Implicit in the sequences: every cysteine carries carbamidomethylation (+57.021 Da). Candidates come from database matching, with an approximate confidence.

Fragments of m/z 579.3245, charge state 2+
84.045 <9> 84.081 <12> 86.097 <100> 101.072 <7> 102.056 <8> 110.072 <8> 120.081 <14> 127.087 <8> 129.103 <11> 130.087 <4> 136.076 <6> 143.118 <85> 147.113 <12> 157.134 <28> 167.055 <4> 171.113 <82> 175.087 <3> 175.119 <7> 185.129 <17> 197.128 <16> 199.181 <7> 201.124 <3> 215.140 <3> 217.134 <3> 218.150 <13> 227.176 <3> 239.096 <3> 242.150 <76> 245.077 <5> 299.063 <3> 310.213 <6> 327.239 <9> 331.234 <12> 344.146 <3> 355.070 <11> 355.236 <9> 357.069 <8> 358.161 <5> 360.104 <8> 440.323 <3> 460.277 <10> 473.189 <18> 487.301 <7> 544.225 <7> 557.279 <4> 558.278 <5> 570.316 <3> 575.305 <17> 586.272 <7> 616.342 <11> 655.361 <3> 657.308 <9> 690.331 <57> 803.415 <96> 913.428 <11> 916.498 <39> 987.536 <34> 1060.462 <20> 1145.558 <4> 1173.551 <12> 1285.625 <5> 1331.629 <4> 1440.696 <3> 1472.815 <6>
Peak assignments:
147.11 y1 +K
218.15 y2 +A
331.23 y3 +L
460.28 y4 +E
575.31 y5 +D
690.33 y6 +D
803.42 y7 +L
916.50 y8 +L
987.54 y9 +A
171.11 b2 +GL
242.15 b3 +A
355.24 b4 +L
129.10 y1-H2O
130.09 y1-NH3
201.12 y2-NH3
558.28 y5-NH3
143.12 a2
327.24 a4
570.32 parent-H2O^2
157.13 int LA-CO
185.13 int LA
199.18 int LL-CO
227.18 int LL
245.08 int DE
344.15 int LDD
358.16 int DEL
360.10 int DDE
473.19 int LDDE
84.05 imm E-H2O
84.08 imm K-NH3
86.10 imm L/I
102.06 imm E
Candidates, best first:
#1 GLALLDDELAK (99%)
Modifications: none | Theoretical neutral mass: 1156.6340 Da | Precursor error: +0.4 ppm | Cleavages seen: 9 of 10 | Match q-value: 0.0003 | From protein: Alanine--tRNA ligase (alaS, A0A7H8UDQ4) | Residues: 374-384 | Protein's organism: Enterobacter cloacae

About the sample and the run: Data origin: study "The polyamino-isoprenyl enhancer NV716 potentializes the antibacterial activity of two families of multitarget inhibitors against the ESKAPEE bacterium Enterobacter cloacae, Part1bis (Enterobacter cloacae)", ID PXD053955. Species sampled: Enterobacter cloacae. Conditions of this sample: strain: ATCC 23355; material: cell lysate; extract: streptavidin enrichment of click-labelled proteins. The digesting enzyme was trypsin. Instrument: Q Exactive Plus. Fragment peaks have been charge-reduced to 1+ wherever their charge could be determined.